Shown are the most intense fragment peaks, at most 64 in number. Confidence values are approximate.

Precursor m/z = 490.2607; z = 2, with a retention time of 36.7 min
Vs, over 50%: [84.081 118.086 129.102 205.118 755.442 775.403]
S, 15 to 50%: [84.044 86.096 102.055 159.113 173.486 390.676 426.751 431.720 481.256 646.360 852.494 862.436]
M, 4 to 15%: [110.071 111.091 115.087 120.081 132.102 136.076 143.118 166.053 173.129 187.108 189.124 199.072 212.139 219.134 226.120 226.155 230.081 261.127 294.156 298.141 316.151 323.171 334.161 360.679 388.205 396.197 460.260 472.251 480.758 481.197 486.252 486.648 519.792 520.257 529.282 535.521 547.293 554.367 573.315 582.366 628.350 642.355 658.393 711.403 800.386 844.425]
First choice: KM(+15.99)LASVESV, 85% or MVKTSVESV, 10%
The evidence is split between these peptides.
Modified residues: oxidation on M2; Molecular formula: C41H74N10O15S; Theoretical neutral mass: 978.5056 Da; Mass error: +1.3 ppm; Matched intensity: 56%; Backbone bonds with an ion: 5 of 8; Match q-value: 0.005; From protein: E3 ubiquitin-protein ligase TRIM35 (TRIM35, Q9UPQ4); Organism: Homo sapiens; Order not shown by the fragments: K1-A4
Annotated peaks for the first candidate: E-H2O immonium 84.04, K-NH3 immonium 84.08, L/I immonium 86.10, E immonium 102.06, y1 118.09, y2-H2O 187.11, y2 205.12, b2-CH4SO 212.14, internal M(+15.99)L 261.13, y3-H2O 316.15, y3 334.16, b7 2+ 388.21, b8 2+ 431.72, b4 460.26, p-H2O 2+ 481.26, y5 520.26, b5-H2O 529.28, b5 547.29, b6-CH4SO 582.37, b6-H2O 628.35, b6 646.36, b7-CH4SO 711.40, b7 775.40, b8-H2O 844.43, b8 862.44

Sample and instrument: Species sampled: Homo sapiens. Recorded for this sample: run type: fraction series; strain: SK-N-MC expressing HLA-A*02:01; material: cells; health: Ewing sarcoma; treatment: interferon gamma; dose: 100 IU/mL; time: 24 h; extract: HLA class I peptides (bb7.2 immunoprecipitation); fraction: 7. Digestion: none; peptides measured without protease treatment. Measured on Orbitrap Fusion (HCD).